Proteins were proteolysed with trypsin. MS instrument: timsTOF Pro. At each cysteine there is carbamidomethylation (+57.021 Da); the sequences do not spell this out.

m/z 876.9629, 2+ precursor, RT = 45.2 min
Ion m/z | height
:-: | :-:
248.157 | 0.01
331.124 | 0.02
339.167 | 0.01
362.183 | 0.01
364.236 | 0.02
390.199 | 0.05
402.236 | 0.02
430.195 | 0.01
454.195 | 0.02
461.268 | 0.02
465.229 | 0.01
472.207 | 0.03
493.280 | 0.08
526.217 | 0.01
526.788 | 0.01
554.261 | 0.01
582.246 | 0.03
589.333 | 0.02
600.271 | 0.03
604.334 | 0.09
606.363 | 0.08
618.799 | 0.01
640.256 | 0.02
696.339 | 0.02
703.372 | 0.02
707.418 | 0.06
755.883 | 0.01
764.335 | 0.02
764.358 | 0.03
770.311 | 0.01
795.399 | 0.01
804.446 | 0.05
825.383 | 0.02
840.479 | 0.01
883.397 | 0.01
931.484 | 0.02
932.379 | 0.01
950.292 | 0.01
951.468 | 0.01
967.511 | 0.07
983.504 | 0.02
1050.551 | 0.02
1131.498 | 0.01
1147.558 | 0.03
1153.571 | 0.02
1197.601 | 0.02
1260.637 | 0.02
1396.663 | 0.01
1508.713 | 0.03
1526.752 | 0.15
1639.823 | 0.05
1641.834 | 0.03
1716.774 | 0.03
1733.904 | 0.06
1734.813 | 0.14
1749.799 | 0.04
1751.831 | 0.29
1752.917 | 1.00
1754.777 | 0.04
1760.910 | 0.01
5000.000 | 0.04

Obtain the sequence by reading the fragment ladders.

A neutral mass of 1751.911 Da follows from the precursor at m/z 876.9629 with charge 2+.

Stepping through the y ions from the C-terminus, beginning from water plus a proton (19.018):
y2 248.157: +229.139 = perhaps K + T (order unknown)
y4 461.268: +213.111 = perhaps G + R, or N + V (order unknown)
y5 589.333: +128.065 = Q
y6 703.372: +114.039 = N
y8 931.484: +228.112 = perhaps D + L/I, or E + V, or M + P (order unknown)
y10 1147.558: +216.074 = perhaps D + T, or E + S (order unknown)
y11 1260.637: +113.079 = L/I
y13 1526.752: +266.115 = perhaps E + H (order unknown)
y14 1639.823: +113.071 = L/I
Remainder from the last y ion to MH+: 113.10 = L/I

Here is the b series, read from the N-terminus and starting from a proton (1.007):
b ion 364.236: +363.229 = an open gap
b ion 493.280: +129.044 = E
b ion 606.363: +113.083 = L/I
b ion 707.418: +101.055 = T
b ion 951.468: +244.050 = perhaps D + E (order unknown)
b ion 1050.551: +99.083 = V

From b 364.236, y 1526.752 and the neutral mass: 137.06 = H
From b 707.418, y 931.484 and the neutral mass: 115.02 = D
From b 951.468, y 931.484 and the neutral mass: 129.03 = E

These steps get as far as LLHELTDEVNQ(213.111 Da)(229.139 Da), leaving the gaps open. Leu and Ile weigh the same, so both are written L.

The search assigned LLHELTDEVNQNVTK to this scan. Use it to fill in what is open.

Gap 213.111 -> NV (213.111)
Gap 229.139 -> TK (229.143)
Calculated mass 1751.905 Da; observed 1751.911 Da.

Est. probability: 0.99
Interpreted peaks:
248.16 → y2
364.24 → b3
461.27 → y4
493.28 → b4
589.33 → y5
606.36 → b5
703.37 → y6
707.42 → b6
795.40 → b14-NH3^2
931.48 → y8
951.47 → b8
1050.55 → b9
1147.56 → y10
1260.64 → y11
1508.71 → y13-H2O
1526.75 → y13
1639.82 → y14
1752.92 → parent
Probably co-isolated: QDIDQGEYTVTINEK (2+, m/z 876.92): y3 390.20, b4 472.21, y5 604.33, y7 804.45, y8 967.51, y10 1153.57, y12 1396.66